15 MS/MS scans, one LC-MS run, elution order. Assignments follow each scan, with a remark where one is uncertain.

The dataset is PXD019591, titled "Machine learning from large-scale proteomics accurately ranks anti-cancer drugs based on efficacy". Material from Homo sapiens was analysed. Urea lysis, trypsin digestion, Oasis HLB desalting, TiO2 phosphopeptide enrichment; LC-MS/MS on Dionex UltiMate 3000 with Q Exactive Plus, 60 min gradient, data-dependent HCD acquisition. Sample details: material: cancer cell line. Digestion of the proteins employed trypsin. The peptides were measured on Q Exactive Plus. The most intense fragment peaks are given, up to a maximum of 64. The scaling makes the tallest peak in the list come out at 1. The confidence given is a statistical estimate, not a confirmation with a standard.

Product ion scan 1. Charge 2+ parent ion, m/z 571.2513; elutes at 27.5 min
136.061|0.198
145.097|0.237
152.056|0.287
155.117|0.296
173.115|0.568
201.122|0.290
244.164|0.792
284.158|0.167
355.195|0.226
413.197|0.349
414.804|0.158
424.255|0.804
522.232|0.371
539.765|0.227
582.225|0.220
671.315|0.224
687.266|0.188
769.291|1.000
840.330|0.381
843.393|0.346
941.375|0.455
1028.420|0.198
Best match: LSTASC[+57.0215]PT[+79.9663]PK
Confidence: high, 99%
Other candidates: none found
Calculated mass: 1140.4886 Da
Bond coverage: 5 of 9
Measured neutral mass: 1140.488 Da
Fragment matches: 201.122 b2 | 244.164 y2 | 284.158 b3-H2O | 355.195 b4-H2O | 424.255 y4-H3PO4 | 522.232 y4 | 671.315 y6-H3PO4 | 769.291 y6 | 840.330 y7 | 843.393 y8-H3PO4 | 941.375 y8

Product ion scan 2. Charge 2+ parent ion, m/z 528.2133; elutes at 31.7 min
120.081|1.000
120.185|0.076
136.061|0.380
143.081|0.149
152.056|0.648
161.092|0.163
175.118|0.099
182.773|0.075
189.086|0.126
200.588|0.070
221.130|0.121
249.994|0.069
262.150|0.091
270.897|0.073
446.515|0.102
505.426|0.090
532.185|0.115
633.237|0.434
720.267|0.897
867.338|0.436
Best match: STFSTNY[+79.9663]R
Confidence: high, 99%
Other candidates: none found
Calculated mass: 1054.4121 Da
Bond coverage: 5 of 7
Measured neutral mass: 1054.412 Da
Fragment matches: 120.081 imm. F | 161.092 a2 | 175.118 y1 | 189.086 b2 | 532.185 y3 | 633.237 y4 | 720.267 y5 | 867.338 y6

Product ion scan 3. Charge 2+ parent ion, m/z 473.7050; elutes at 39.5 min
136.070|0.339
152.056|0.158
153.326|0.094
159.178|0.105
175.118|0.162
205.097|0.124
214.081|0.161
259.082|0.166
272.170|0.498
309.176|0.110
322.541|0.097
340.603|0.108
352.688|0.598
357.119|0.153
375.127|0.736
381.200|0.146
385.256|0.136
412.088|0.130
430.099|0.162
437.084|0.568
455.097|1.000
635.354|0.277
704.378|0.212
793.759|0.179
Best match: SGS[+79.9663]YSLPR
Confidence: fairly high, 90%
Other candidates: SGSYS[+79.9663]LPR, very low, 5%
These differ only in where the modification sits.
Calculated mass: 945.3957 Da
Bond coverage: 4 of 7
Measured neutral mass: 945.395 Da
Fragment matches for the first candidate: 175.118 y1 | 214.081 b3-H3PO4 | 272.170 y2 | 309.176 y5-H2O++ | 352.688 y6-H3PO4++ | 381.200 y7-H3PO4++ | 385.256 y3 | 635.354 y5 | 704.378 y6-H3PO4

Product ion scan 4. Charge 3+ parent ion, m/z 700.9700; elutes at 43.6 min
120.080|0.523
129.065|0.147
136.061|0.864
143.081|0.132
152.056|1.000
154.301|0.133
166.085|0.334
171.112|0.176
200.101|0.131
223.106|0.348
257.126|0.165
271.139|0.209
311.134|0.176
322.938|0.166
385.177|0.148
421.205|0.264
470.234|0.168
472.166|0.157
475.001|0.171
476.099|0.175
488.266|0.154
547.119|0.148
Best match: AAQQAASSSGQGQQAQT[+79.9663]PTGF
Confidence: low, 50%
Other candidates: AAQQAASS[+79.9663]SGQGQQAQTPTGF, very low, 15%; AAQQAASSS[+79.9663]GQGQQAQTPTGF, very low, 15%; AAQQAAS[+79.9663]SSGQGQQAQTPTGF, very low, 10%
These differ only in where the modification sits.
Measured neutral mass: 2099.888 Da
Fragment matches for the first candidate: 120.080 imm. F | 143.081 b2 | 166.085 y1 | 223.106 y2 | 271.139 b3 | 421.205 y4 | 470.234 b5

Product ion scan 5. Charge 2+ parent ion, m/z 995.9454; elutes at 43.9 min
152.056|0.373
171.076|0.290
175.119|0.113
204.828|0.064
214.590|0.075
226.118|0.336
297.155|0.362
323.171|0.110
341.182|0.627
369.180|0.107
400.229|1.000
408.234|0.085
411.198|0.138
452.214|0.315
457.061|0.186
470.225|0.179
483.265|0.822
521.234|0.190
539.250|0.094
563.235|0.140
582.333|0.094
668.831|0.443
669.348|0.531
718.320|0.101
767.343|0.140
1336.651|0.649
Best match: [-17.0265]-QGSITSPQANEQSVT[+79.9663]PQR
Confidence: fairly high, 90%
Other candidates: none found
Calculated mass: 1989.8793 Da
Bond coverage: 5 of 17
Measured neutral mass: 1989.876 Da
Fragment matches: 175.119 y1 | 226.118 internal-PQ | 297.155 internal-PQA | 341.182 a4 | 369.180 b4 | 400.229 y3 | 411.198 internal-PQAN | 452.214 b5-H2O | 470.225 b5 | 483.265 y4-H3PO4 | 539.250 b6-H2O | 563.235 y4-H2O | 582.333 y5-H3PO4 | 668.831 y12-H3PO4++ | 767.343 y6 | 1336.651 y12-H3PO4

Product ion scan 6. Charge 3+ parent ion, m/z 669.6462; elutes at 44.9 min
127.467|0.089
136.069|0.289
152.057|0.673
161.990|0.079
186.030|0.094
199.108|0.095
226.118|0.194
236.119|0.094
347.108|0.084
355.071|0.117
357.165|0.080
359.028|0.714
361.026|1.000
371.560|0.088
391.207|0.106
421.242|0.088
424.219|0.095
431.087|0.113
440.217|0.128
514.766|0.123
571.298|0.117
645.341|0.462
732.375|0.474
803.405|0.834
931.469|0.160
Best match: TPAST[+79.9663]PVSGTPQASPMIER
Confidence: very low, 30%
Other candidates: TPAS[+79.9663]TPVSGTPQASPMIER, very low, 20%; TPASTPVSGT[+79.9663]PQASPMIER, very low, 15%; T[+79.9663]PASTPVSGTPQASPMIER, very low, 15%
These differ only in where the modification sits.
Measured neutral mass: 2005.917 Da
Fragment matches for the first candidate: 199.108 b2 | 440.217 b5-H3PO4 | 514.766 y9++ | 645.341 y5 | 732.375 y6 | 803.405 y7 | 931.469 y8

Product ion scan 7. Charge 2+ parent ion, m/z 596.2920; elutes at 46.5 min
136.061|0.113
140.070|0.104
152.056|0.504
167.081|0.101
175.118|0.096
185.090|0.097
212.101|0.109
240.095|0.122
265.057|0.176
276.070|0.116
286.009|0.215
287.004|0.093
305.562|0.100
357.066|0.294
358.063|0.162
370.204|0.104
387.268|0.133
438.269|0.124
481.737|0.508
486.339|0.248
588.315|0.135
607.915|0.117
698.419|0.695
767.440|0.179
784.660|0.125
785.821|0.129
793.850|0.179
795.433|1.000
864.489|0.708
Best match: QTPS[+79.9663]PDVVLR
Confidence: high, 99%
Other candidates: none found
Calculated mass: 1190.5697 Da
Bond coverage: 5 of 9
Measured neutral mass: 1190.569 Da
Fragment matches: 175.118 y1 | 212.101 b2-H2O | 387.268 y3 | 481.737 y8++ | 486.339 y4 | 698.419 y6 | 767.440 y7-H3PO4 | 864.489 y8-H3PO4

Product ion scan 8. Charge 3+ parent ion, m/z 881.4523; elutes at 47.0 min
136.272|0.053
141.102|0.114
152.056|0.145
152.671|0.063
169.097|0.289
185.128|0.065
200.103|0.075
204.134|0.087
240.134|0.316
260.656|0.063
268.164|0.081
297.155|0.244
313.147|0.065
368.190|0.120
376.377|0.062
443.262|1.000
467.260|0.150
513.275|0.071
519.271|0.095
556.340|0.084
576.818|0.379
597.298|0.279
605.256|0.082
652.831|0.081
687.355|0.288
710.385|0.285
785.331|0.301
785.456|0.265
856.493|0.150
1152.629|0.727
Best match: AQHLS[+79.9663]PAPGLAQPAAPAQASAAIPAAGK
Confidence: fairly high, 90%
Other candidates: none found
Calculated mass: 2641.3378 Da
Bond coverage: 8 of 27
Measured neutral mass: 2641.335 Da
Fragment matches: 141.102 internal-PA-CO | 169.097 internal-PA | 185.128 internal-LA | 200.103 b2 | 204.134 y2 | 240.134 internal-PAA | 268.164 internal-PGL | 297.155 internal-AQP | 368.190 internal-AQPA | 443.262 y5 | 467.260 internal-PGLAQ | 513.275 b11-H3PO4++ | 519.271 b5-H3PO4 | 556.340 y6 | 576.818 y13++ | 687.355 b7-H3PO4 | 785.331 b7 | 785.456 y9 | 856.493 y10 | 1152.629 y13

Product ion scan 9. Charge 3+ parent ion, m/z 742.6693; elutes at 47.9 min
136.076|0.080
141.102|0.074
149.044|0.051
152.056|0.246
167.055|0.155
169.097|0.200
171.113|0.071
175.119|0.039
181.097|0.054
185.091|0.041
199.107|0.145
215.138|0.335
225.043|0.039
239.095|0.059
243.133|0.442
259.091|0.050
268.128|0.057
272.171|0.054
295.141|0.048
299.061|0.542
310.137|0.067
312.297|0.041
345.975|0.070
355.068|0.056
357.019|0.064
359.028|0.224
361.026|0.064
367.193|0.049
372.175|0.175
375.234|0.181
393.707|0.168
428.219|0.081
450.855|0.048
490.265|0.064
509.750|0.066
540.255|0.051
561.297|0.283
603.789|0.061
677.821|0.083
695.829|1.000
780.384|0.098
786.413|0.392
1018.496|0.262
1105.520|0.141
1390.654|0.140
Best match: LEEPTPAPSTSYS[+79.9663]PQADSLR
Confidence: high, 99%
Other candidates: none found
Calculated mass: 2224.9889 Da
Bond coverage: 7 of 19
Measured neutral mass: 2224.986 Da
Fragment matches: 136.076 imm. Y | 141.102 internal-PA-CO | 169.097 internal-PA | 171.113 internal-PT-CO | 175.119 y1 | 181.097 internal-PT-H2O | 185.091 internal-PS | 199.107 internal-PT | 215.138 a2 | 243.133 b2 | 259.091 internal-EE | 372.175 b3 | 375.234 y3 | 393.707 y7++ | 428.219 y8-H3PO4++ | 490.265 y4 | 509.750 y9-H3PO4++ | 561.297 y5 | 603.789 y11-H3PO4++ | 695.829 y13-H3PO4++ | 786.413 y7 | 1018.496 y9-H3PO4 | 1105.520 y10-H3PO4 | 1390.654 y13-H3PO4

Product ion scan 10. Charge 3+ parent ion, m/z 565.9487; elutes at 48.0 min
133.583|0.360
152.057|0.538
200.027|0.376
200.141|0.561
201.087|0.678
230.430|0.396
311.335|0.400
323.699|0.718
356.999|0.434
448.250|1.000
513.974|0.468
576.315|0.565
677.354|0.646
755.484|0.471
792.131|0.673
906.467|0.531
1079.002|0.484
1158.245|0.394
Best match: EAVIT[+79.9663]PVASATQSVSR
Confidence: fairly high, 90%
Other candidates: none found
Calculated mass: 1694.8240 Da
Bond coverage: 5 of 15
Measured neutral mass: 1694.824 Da
Fragment matches: 201.087 b2 | 448.250 y4 | 576.315 y5 | 677.354 y6 | 906.467 y9

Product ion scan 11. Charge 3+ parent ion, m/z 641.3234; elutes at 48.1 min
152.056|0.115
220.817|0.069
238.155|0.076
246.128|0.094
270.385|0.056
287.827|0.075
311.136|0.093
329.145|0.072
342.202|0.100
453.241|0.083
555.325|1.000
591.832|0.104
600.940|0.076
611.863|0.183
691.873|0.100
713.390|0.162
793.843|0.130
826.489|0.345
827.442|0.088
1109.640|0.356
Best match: S[+79.9663]ASTLC[+57.0215]LPSVGAARPQVK
Confidence: low, 40%
Other candidates: SAS[+79.9663]TLC[+57.0215]LPSVGAARPQVK, very low, 35%; SAST[+79.9663]LC[+57.0215]LPSVGAARPQVK, very low, 15%
These differ only in where the modification sits.
Measured neutral mass: 1920.948 Da
Fragment matches for the first candidate: 329.145 b4-H3PO4 | 555.325 y11++ | 611.863 y12++ | 691.873 y13++ | 826.489 y8 | 1109.640 y11

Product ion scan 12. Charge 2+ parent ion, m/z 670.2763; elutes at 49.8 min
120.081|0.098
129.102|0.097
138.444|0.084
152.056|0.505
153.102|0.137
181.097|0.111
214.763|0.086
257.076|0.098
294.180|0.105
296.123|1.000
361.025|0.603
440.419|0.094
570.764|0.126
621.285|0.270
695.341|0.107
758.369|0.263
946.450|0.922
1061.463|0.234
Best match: T[+79.9663]PDSTFSETFK
Confidence: fairly high, 90%
Other candidates: none found
Calculated mass: 1338.5381 Da
Bond coverage: 4 of 10
Measured neutral mass: 1338.538 Da
Fragment matches: 120.081 imm. F | 129.102 y1-H2O | 181.097 b2-H3PO4 | 294.180 y2 | 296.123 b3-H3PO4 | 570.764 y10-H2O++ | 621.285 p-H3PO4++ | 758.369 y6 | 946.450 y8 | 1061.463 y9

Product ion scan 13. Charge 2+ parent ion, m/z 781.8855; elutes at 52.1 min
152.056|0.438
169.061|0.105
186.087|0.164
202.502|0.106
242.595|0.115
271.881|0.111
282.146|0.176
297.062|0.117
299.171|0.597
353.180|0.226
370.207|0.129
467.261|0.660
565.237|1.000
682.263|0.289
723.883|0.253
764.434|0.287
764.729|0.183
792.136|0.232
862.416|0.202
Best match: QGIAVMTPTVPGS[+79.9663]PK
Confidence: fairly high, 90%
Other candidates: none found
Calculated mass: 1561.7575 Da
Bond coverage: 4 of 14
Measured neutral mass: 1561.756 Da
Fragment matches: 169.061 b2-NH3 | 186.087 b2 | 282.146 b3-NH3 | 299.171 b3 | 353.180 b4-NH3 | 370.207 b4 | 467.261 y5-H3PO4 | 565.237 y5 | 764.434 y8-H3PO4

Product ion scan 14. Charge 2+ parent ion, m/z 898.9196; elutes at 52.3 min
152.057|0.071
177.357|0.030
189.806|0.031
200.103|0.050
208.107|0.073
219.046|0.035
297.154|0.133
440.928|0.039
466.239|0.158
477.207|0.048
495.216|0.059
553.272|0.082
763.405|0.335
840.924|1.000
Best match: QPAQSQNLS[+79.9663]PLSGFSR
Confidence: fairly high, 85%
Other candidates: none found
Calculated mass: 1795.8254 Da
Bond coverage: 4 of 15
Measured neutral mass: 1795.825 Da
Fragment matches: 208.107 b2-H2O | 297.154 b3 | 466.239 y4 | 495.216 b5-NH3 | 553.272 y5 | 763.405 y7

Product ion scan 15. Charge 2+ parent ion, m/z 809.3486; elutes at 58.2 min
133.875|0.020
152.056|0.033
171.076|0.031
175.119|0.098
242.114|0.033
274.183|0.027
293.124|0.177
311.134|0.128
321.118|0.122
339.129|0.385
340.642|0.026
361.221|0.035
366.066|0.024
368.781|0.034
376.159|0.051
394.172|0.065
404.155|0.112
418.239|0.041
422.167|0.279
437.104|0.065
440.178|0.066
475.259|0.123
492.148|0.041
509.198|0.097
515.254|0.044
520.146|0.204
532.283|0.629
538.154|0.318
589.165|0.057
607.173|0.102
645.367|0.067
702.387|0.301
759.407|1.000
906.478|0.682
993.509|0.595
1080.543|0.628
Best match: [-17.0265]-QSS[+79.9663]ATSSFGGLGGGSVR
Confidence: medium, 70%
Other candidates: [-17.0265]-QS[+79.9663]SATSSFGGLGGGSVR, very low, 30%
These differ only in where the modification sits.
Measured neutral mass: 1616.683 Da
Fragment matches for the first candidate: 171.076 a2 | 175.119 y1 | 274.183 y2 | 339.129 b4-H3PO4 | 361.221 y3 | 366.066 b3 | 418.239 y4 | 437.104 b4 | 440.178 b5-H3PO4 | 475.259 y5 | 515.254 y6-NH3 | 520.146 b5-H2O | 532.283 y6 | 538.154 b5 | 607.173 b6-H2O | 645.367 y7 | 702.387 y8 | 759.407 y9 | 906.478 y10 | 993.509 y11 | 1080.543 y12